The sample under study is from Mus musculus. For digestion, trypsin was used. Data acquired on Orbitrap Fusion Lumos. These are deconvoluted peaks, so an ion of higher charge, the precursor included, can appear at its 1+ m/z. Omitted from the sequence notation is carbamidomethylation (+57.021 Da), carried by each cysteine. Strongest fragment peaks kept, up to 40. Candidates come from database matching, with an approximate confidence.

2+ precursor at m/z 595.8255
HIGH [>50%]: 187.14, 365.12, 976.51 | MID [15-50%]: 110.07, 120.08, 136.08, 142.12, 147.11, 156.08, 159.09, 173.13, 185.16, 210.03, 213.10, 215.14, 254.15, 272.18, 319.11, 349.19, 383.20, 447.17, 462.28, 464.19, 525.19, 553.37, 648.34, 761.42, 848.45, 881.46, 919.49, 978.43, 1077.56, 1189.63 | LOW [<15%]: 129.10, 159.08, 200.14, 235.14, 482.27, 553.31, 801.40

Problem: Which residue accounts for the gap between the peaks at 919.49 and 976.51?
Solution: With a residue mass of 57.02, glycine (G) matches the gap of 57.02.

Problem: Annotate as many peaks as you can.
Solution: 147.11: y1 +K, 349.19: y3 +MA, 462.28: y4 +I, 648.34: y6 +AD, 761.42: y7 +L, 848.45: y8 +S, 919.49: y9 +A, 976.51: y10 +G, 1077.56: y11 +T, 215.14: b2 +IT, 129.10: y1-H2O, 200.14: y2-H2O, 254.15: b3-H2O, 187.14: a2, 159.08: int TG

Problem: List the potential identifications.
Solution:
- ITGASLADIMAK	0.99

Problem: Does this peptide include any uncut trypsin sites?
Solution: None were missed.